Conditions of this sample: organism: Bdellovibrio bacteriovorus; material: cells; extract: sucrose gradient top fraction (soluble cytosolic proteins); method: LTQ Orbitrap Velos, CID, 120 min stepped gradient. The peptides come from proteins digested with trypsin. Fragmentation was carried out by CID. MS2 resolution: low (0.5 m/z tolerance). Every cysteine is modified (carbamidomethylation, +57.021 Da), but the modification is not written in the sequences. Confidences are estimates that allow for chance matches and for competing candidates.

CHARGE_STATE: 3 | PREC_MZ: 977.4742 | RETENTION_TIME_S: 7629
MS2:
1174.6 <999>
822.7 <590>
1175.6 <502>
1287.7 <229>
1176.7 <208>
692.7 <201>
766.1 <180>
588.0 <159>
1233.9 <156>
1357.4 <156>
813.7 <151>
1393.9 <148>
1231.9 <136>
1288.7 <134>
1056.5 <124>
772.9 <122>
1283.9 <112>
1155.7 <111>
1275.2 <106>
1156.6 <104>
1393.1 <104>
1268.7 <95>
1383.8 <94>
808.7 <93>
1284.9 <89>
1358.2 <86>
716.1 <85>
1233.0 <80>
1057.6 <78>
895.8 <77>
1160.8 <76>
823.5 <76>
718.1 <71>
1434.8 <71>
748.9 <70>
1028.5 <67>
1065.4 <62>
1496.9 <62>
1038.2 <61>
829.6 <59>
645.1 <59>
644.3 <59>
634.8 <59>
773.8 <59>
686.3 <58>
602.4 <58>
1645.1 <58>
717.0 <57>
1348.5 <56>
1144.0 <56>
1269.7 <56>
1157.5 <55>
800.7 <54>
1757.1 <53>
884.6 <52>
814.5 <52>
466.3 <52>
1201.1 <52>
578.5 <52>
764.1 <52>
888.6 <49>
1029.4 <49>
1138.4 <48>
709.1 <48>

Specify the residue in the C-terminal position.
That is lysine (K).

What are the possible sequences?
AQTNHYDIIVLDLM[Oxidation]LPEM[Oxidation]DGYTFAK - 99%

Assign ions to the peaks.
y10 (1174.6) | b14++ (822.7) | y10 M+1 (1175.6) | y11 (1287.7) | b12++ (692.7) | y10++ (588.0) | b23++ or y23-H2O++ (1357.4) | b14-H2O++ (813.7) | y11 M+1 (1288.7) | b9 or b18-H2O++ (1056.5) | b22++ (1283.9) | b10 (1155.7) | b24++ (1393.1) | b11 (1268.7) | b12 or b24-H2O++ (1383.8) | y12++ (718.1) | y12 (1434.8) | b13++ (748.9) | a9 (1028.5) | b13 (1496.9) | y11++ (644.3) | b11++ (634.8) | y6 (686.3) | y4 (466.3) | b10++ (578.5) | y15++ (888.6)

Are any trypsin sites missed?
No missed cleavages.